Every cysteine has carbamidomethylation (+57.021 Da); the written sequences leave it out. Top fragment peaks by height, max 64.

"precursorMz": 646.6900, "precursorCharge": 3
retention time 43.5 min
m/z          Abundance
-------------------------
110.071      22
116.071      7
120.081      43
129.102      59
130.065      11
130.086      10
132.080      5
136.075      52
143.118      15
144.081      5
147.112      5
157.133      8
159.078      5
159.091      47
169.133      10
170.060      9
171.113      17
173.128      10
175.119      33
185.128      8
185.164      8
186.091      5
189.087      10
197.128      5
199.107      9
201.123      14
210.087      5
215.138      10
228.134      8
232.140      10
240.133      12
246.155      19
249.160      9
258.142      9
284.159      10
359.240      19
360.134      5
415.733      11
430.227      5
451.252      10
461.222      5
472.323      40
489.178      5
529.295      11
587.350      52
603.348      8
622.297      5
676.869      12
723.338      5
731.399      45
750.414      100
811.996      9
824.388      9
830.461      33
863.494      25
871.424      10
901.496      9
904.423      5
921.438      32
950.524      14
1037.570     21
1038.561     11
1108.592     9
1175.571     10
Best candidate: STIKTEAVASSLYDILAR 99%
PTMs: none
Molecular formula: C85H144N22O29
Mass error: +0.6 ppm
Explained intensity: 59%
Organism: Homo sapiens
Stretches of unproven order: S1-T2, I3-A7
Identified fragments:
136.075  Imm-Y
143.118  internal-AV-CO
157.133  internal-LA-CO
159.078  internal-AS
171.113  internal-AV
173.128  internal-SL-CO
175.119  y1
185.128  internal-LA
189.087  b2
197.128  internal-TI-H2O
201.123  internal-SL
215.138  internal-TI
240.133  internal-VAS-H2O
246.155  y2
258.142  internal-VAS
284.159  b3-H2O
359.240  y3
415.733  b8^2+
430.227  internal-KTEA
451.252  b9^2+
472.323  y4
587.350  y5
731.399  b7
750.414  y6
830.461  b8
863.494  y7
901.496  b9
950.524  y8
1037.570  y9
1108.592  y10

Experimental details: The sample material stems from Homo sapiens. Fragmentation | HCD.